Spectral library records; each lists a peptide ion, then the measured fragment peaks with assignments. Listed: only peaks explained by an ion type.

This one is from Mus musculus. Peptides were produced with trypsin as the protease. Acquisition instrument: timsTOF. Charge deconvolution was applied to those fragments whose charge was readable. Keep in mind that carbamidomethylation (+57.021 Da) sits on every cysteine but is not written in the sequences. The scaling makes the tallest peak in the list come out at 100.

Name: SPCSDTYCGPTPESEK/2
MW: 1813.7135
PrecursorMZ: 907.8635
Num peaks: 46
127.09 3 int GP-CO
129.10 14 y1-H2O
130.09 7 y1-NH3
133.04 48 imm. C(cam)
147.11 14 y1
155.08 5 int GP
157.10 37 a2
185.09 19 b2
227.10 4 int PE
230.10 5 int PC-CO
248.07 4 int CS
258.09 17 int PC
258.15 6 y2-H2O
276.16 6 y2
314.13 5 int PES
327.11 6 b3-H2O
345.12 25 b3
363.10 6 int CSD
363.19 26 y3
432.16 6 b4
443.18 7 int PESE
460.15 19 int PCSD
464.14 3 int CSDT
529.17 5 b5-H2O
547.18 19 b5
571.27 7 y5-H2O
589.28 100 y5
630.21 9 b6-H2O
648.23 10 b6
690.33 3 y6
783.30 4 a7
787.38 18 y7
793.29 7 b7-H2O
811.30 7 b7
844.41 63 y8
864.35 13 y15 2+
987.41 7 y9-NH3
1004.44 63 y9
1167.50 41 y10
1208.43 4 b11-H2O
1226.45 6 b11
1268.54 31 y11
1383.57 25 y12
1452.59 6 y13-H2O
1470.61 46 y13
1630.64 21 y14
Chance of being right: 0.99

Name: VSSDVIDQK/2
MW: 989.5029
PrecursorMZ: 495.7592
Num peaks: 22
72.08 100 imm. V
84.04 25 imm. Q-NH3
84.08 35 imm. K-NH3
86.10 76 imm. L/I
88.04 3 imm. D
101.07 23 imm. Q
129.10 43 y1-H2O
130.09 12 y1-NH3
147.11 17 y1
159.11 20 a2
169.10 2 b2-H2O
187.11 13 b2
256.13 1 b3-H2O
258.14 7 y2-NH3
275.17 10 y2
290.10 1 int SSD
389.17 2 b4
390.20 6 y3
503.28 4 y4
602.35 3 y5
804.40 10 y7
891.44 4 y8
Chance of being right: 0.99

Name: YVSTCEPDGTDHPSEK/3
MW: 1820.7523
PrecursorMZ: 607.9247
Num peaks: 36
129.10 19 y1-H2O
130.09 7 y1-NH3
133.04 15 imm. C(cam)
136.08 100 imm. Y
147.11 12 y1
161.09 3 int ST-CO
169.10 2 int VS-H2O
171.08 8 int ST-H2O
185.09 3 int PS
187.11 2 int VS
189.09 9 int ST
213.09 4 int PD
234.09 2 int TC-CO
235.14 87 a2
258.15 3 y2-H2O
262.09 15 int TC
263.14 19 b2
290.08 16 int CE
331.11 9 int STC-H2O
349.12 3 int STC
363.19 4 y3
391.13 2 int TCE
442.23 2 y4-H2O
460.24 23 y4
478.16 5 int STCE
486.18 4 int PDGTD
579.29 3 y5-H2O
623.24 8 int PDGTDH
780.31 4 y14 2+
870.40 12 y8
985.42 5 y9
1064.46 14 y10-H2O
1082.48 80 y10
1193.52 3 y11-H2O
1211.52 4 y11
1371.55 5 y12
Chance of being right: 0.99

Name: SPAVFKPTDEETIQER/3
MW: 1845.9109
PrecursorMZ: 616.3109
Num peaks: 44
141.10 12 int PA-CO
143.12 11 int AV-CO
157.10 39 a2
158.09 5 y1-NH3
169.10 12 int PA
171.11 10 int AV
175.12 11 y1
185.09 32 b2
187.14 31 int TI-CO
199.11 1 int PT
215.14 7 int TI
228.13 2 a3
238.12 6 b3-H2O
256.13 35 b3
268.17 4 int PAV
273.16 2 y4 2+
276.17 30 int FK
296.13 1 int PTD-H2O
304.16 5 y2
314.14 1 int PTD
318.18 2 int AVF
327.20 7 a4
337.19 1 b4-H2O
355.20 7 b4
415.19 3 y3-NH3
432.22 18 y3
502.27 2 b5
543.33 1 int PAVFK
545.30 16 y4
572.22 3 int PTDEE
587.30 2 y15 3+
646.35 28 y5
775.40 11 y6
886.42 1 y7-H2O
904.44 8 y7
1019.46 6 y8
1120.51 5 y9
1199.56 10 y10-H2O
1217.56 100 y10
1328.64 2 y11-NH3
1345.67 13 y11
1492.73 5 y12
1591.80 4 y13
1662.84 19 y14
Chance of being right: 0.99